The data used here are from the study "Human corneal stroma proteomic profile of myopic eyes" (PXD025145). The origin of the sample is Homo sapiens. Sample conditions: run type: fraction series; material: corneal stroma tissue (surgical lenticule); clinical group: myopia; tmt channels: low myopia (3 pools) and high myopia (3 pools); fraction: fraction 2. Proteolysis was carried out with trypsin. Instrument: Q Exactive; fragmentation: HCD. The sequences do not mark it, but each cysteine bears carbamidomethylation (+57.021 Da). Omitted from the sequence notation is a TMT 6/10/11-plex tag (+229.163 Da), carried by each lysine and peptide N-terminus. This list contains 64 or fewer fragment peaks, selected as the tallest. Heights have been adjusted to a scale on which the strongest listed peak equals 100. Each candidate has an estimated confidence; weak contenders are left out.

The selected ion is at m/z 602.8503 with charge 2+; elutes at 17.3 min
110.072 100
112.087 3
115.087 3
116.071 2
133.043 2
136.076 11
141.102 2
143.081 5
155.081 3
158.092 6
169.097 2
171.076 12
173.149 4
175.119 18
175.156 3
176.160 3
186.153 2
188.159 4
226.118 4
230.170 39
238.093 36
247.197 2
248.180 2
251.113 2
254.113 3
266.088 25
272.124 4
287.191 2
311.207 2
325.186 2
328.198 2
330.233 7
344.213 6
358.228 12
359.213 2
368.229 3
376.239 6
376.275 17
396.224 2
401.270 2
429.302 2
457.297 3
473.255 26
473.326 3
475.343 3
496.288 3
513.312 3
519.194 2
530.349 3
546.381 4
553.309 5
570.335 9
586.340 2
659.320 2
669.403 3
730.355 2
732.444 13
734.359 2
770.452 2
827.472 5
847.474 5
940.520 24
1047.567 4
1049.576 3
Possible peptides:
#1 ENDAAVK - 70%
#2 EENGAVK - 20%
Measured neutral mass: 1203.686 Da
Peak identities (first sequence):
intact tag	230.170
b1	359.213
y1	376.275
b2	473.255
y2	475.343
y3	546.381
b4	659.320
b5	730.355
y5	732.444